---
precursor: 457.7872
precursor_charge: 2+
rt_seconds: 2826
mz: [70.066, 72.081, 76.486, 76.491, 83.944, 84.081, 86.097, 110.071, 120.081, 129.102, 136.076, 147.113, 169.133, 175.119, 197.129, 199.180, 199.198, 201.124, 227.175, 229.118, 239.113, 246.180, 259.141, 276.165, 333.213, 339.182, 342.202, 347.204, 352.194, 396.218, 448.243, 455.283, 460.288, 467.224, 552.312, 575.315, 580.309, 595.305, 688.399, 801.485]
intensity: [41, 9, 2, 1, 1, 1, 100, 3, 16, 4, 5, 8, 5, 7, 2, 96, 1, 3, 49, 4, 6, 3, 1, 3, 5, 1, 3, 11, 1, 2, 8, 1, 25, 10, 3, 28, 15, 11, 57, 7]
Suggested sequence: LLLDIATR
Probability: 0.90
Molecular formula: C41H75N11O12
Precursor error: +0.2 ppm
Bonds covered: 7 of 7
Annotation:
| m/z | ion |
|---|---|
| 86.097 | imm(L/I) |
| 199.180 | a2 |
| 688.399 | y6 |
| 227.175 | b2 |
| 575.315 | y5 |
| 460.288 | y4 |
| 347.204 | y3 |
| 175.119 | y1 |
| 801.485 | y7 |
| 229.118 | internal LD |
| 342.202 | internal LLD |
| 201.124 | internal LD-28 |
| 276.165 | y2 |
| 455.283 | b4 |
| 259.141 | y2-17 |

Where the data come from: The sample material stems from Psylliodes chrysocephalus. Enzyme: trypsin. Measured on Q Exactive (HCD).